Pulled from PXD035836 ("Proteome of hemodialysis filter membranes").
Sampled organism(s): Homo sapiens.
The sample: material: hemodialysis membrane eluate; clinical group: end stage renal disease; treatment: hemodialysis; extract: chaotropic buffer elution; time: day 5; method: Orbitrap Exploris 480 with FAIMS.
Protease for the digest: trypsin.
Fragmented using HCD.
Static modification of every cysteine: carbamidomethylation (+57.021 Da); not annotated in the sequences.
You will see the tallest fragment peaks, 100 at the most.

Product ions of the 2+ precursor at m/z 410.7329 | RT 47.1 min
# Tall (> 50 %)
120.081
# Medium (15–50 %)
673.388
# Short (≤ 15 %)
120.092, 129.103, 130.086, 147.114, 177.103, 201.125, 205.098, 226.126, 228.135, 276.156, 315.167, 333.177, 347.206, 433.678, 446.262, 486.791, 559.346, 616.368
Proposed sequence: FGGLEGLK
Match probability: 99%
Formula: C38H61N9O11
Theoretical neutral mass: 819.4491 Da
Cleavages seen: 5 of 7
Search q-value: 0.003
Organism: Homo sapiens
Fragment ions: 120.08 F immonium, 129.10 y1-H2O, 130.09 y1-NH3, 147.11 y1, 177.10 a2, 205.10 b2, 228.14 internal GGL, 446.26 y4, 559.35 y5, 616.37 y6, 673.39 y7